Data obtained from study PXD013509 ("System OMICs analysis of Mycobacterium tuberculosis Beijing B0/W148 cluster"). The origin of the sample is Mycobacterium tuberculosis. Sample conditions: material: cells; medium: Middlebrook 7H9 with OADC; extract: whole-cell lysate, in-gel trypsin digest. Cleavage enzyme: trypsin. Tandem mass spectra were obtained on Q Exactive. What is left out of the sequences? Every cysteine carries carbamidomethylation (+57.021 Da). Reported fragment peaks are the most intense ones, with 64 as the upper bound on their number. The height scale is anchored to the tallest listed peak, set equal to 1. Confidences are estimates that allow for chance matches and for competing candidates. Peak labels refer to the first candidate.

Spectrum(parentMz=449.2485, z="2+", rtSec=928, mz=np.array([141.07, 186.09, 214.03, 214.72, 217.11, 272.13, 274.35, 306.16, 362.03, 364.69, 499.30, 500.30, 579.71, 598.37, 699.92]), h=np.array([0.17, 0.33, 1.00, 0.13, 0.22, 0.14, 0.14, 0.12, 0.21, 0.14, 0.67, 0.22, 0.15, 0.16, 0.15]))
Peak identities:
mz,ion
186.09,b2
272.13,a3
499.30,y4
598.37,y5
Best candidate: ANNVPLNR
Confidence in the match: strong
Modified residues: none; Monoisotopic mass: 896.4828 Da; Error: -0.4 ppm; Share of listed intensity explained: 33%; Bond coverage: 3 of 7; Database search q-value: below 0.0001; Order not shown by the fragments: A1-N2, P5-R8